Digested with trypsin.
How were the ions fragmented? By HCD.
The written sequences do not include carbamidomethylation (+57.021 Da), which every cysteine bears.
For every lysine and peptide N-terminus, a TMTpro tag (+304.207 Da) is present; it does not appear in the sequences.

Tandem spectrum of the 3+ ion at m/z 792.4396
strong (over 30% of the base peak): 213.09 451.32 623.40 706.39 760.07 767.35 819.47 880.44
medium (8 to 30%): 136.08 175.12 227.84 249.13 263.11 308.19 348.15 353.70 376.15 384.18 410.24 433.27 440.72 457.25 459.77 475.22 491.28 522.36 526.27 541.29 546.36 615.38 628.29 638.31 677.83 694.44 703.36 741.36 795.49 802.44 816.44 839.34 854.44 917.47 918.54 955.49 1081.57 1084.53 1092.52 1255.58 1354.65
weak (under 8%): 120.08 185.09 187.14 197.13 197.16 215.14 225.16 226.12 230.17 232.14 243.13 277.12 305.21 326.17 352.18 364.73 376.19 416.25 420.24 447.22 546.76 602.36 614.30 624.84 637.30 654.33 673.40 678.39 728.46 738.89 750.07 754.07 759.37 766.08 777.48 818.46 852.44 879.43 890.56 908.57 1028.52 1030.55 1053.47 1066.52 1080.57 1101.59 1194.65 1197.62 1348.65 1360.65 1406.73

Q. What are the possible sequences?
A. DAM(+15.99)ELPDYVLLTATAK (99%)

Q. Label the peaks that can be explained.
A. y1 (451.32) | y2 (522.36) | y3 (623.40) | y4 (694.44) | y5 (795.49) | y6 (908.57) | b1 (420.24) | b2 (491.28) | b3 (638.31) | b4 (767.35) | b5 (880.44) | b7 (1092.52) | b8 (1255.58) | b9 (1354.65) | y5-H2O (777.48) | y6-H2O (890.56) | b4-CH4SO (703.36) | b5-CH4SO (816.44) | b7-CH4SO (1028.52) | a5 (852.44) | internal LPD (326.17) | internal PDY (376.15) | internal PDYV (475.22) | Y immonium (136.08) | tag ion (305.21)

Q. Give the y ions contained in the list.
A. y1, y2, y3, y4, y5 and y6.

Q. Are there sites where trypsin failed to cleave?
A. No, none.

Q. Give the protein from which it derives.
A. Liprin-beta-1 (PPFIBP1, Q86W92), residues 884 to 899.